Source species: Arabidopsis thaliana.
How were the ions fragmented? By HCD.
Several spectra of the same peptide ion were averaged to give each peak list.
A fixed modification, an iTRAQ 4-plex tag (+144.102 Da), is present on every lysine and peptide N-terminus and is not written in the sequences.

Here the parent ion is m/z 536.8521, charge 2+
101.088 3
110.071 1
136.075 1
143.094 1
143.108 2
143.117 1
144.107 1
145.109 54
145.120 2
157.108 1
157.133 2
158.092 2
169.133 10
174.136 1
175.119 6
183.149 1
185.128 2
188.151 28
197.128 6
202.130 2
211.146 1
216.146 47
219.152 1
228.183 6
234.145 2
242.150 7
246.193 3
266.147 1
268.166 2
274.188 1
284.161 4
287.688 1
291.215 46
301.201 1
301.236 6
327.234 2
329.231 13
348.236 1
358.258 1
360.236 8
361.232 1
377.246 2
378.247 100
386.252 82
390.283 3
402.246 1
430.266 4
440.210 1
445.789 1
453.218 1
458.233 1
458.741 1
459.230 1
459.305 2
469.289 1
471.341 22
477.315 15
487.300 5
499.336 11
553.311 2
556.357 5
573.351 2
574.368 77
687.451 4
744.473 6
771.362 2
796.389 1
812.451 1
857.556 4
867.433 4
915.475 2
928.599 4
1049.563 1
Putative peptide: ALGLPVSK (secure)
Calculated monoisotopic mass: 1071.6896 Da | Intensity explained: 85% | Cleavages seen: 7 of 7 | Taxon: Arabidopsis thaliana | Stretches of unproven order: none
Peak identities: 291.215 (y1+) | 378.247 (y2+) | 477.315 (y3+) | 574.368 (y4+) | 287.688 (y4++) | 687.451 (y5+) | 744.473 (y6+) | 857.556 (y7+) | 216.146 (b1+) | 329.231 (b2+) | 386.252 (b3+) | 499.336 (b4+) | 274.188 (y1-NH3+) | 360.236 (y2-H2O+) | 459.305 (y3-H2O+) | 556.357 (y4-H2O+) | 188.151 (a1+) | 301.236 (a2+) | 358.258 (a3+) | 471.341 (a4+) | 169.133 (PV-CO internal) | 183.149 (LP-CO internal) | 197.128 (PV internal) | 211.146 (LP internal) | 266.147 (PVS-H2O internal) | 268.166 (GLP internal) | 284.161 (PVS internal) | 145.109 (tag ion)